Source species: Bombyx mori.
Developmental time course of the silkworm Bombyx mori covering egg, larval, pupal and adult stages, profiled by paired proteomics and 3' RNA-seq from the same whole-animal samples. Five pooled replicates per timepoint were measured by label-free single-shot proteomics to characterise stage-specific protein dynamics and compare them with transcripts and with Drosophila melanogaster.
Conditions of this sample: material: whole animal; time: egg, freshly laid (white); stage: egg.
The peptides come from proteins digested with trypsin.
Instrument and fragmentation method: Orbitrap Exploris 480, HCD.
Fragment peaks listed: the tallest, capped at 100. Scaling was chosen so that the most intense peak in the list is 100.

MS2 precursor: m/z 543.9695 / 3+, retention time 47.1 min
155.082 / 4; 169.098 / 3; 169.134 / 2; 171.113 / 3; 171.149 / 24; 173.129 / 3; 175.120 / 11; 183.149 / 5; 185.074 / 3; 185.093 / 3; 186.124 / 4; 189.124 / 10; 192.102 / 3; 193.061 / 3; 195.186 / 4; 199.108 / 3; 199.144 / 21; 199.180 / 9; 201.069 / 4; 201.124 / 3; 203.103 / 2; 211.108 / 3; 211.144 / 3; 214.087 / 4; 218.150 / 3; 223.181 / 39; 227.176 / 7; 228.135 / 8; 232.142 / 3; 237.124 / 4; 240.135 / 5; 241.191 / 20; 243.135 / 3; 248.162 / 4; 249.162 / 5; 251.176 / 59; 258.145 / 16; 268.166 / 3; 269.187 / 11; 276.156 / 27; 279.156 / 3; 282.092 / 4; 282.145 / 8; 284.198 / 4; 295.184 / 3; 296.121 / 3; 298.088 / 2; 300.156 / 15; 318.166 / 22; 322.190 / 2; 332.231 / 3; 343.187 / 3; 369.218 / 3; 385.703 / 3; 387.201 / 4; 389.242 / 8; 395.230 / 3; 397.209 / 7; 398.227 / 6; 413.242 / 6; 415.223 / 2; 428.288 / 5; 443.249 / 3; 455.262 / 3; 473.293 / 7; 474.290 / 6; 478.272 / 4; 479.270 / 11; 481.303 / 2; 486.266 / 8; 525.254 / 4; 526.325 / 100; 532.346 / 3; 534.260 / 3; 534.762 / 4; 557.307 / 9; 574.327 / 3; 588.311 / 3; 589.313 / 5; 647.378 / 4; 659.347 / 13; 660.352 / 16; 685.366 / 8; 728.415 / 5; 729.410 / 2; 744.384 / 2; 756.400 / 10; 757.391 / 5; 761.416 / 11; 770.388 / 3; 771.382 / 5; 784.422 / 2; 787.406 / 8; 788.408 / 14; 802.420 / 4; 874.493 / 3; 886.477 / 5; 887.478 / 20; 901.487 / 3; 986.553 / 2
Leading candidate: RTEVAQAINDSLK[+57.0215]K (35%)
Measured neutral mass: 1628.887 Da
Annotated peaks: 279.156: b5(2+), 332.231: y2, 343.187: b6(2+), 387.201: b3, 428.288: y3-NH3, 486.266: b4, 532.346: y4, 557.307: b5, 647.378: y5, 685.366: b6, 744.384: y6-NH3, 756.400: b7, 761.416: y6, 874.493: y7